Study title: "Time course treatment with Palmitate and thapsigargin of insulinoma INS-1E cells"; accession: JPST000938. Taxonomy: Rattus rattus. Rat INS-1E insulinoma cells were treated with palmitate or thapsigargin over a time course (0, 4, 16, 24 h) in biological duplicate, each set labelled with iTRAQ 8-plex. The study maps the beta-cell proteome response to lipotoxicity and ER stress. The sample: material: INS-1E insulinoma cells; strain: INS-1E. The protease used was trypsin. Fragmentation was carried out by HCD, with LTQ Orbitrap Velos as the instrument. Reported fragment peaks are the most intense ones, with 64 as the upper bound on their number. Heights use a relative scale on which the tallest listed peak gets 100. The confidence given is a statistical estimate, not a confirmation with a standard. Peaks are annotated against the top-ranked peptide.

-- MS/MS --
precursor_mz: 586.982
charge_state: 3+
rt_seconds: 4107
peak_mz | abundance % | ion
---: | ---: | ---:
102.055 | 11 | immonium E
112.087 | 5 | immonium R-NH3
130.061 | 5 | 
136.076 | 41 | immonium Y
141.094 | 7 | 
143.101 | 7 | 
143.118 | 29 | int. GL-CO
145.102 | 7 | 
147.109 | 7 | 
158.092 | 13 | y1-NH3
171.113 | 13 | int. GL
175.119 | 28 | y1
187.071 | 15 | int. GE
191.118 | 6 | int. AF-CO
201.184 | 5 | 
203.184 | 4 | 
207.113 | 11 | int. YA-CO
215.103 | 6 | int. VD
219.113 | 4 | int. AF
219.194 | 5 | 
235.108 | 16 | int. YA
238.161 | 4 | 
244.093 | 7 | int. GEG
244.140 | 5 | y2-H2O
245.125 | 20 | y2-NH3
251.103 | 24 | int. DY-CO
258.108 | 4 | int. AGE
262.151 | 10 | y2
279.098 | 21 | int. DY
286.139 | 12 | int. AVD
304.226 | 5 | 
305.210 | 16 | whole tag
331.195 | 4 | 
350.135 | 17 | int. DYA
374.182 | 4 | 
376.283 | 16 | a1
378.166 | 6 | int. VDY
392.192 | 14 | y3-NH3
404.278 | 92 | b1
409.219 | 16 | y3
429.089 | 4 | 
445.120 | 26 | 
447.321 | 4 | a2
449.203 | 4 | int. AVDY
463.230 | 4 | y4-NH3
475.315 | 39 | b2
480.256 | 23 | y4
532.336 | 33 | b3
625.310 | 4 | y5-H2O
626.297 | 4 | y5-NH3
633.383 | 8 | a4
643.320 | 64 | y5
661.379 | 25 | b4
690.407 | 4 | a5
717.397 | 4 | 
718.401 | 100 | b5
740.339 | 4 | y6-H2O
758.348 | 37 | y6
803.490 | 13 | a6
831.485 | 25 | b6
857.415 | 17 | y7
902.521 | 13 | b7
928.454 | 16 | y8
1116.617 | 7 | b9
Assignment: [iTRAQ8plex]-VAGEGLAVDYAFSR [0.99]
Chemical formula: C72[13C]7H123N20[15N]O24 | Calculated mass: 1757.9255 Da | Share of listed intensity explained: 91% | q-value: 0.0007 | Precursor neutral mass: 1757.924 Da